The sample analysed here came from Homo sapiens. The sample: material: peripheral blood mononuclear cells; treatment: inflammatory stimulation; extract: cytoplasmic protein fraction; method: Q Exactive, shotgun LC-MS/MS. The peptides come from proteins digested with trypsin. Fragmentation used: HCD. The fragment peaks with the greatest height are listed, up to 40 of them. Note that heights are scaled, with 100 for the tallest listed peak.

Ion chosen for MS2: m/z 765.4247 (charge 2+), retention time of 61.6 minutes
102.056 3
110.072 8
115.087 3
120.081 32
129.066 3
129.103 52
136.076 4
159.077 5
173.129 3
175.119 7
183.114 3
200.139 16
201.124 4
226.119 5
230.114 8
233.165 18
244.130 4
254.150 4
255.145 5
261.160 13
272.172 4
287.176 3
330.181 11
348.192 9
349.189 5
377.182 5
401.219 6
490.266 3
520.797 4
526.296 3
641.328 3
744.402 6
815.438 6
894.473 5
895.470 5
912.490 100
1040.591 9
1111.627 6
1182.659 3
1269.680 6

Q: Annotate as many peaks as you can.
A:
m/z 175.12: y1 +R
m/z 272.17: y2 +P
m/z 744.40: y8
m/z 815.44: y9 +A
m/z 912.49: y10 +P
m/z 1040.59: y11 +K
m/z 520.80: y11(2+)
m/z 1111.63: y12 +A
m/z 1182.66: y13 +A
m/z 261.16: b2 +FL
m/z 348.19: b3 +S
m/z 490.27: b5 +AA
m/z 255.15: y2-17
m/z 894.47: y10-18
m/z 895.47: y10-17
m/z 330.18: b3-18
m/z 401.22: b4-18
m/z 233.17: a2
m/z 129.07: int(AG)
m/z 159.08: int(SA)
m/z 173.13: int(LS-28)
m/z 183.11: int(LS-18)
m/z 200.14: int(AK)
m/z 201.12: int(LS)
m/z 226.12: int(PAG)
m/z 230.11: int(SAA)
m/z 120.08: F immonium

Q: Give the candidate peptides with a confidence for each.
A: FLSAAKPAGASGLSPR
Certainty: near certain, 99%

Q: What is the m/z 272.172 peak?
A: m/z: 272.172 | Ion: y2 | Description: the last 2 residues (PR), charge 1+

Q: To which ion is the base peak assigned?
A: What appears at m/z 912.490 is y10, namely the last 10 residues (PAGASGLSPR), charge 1+.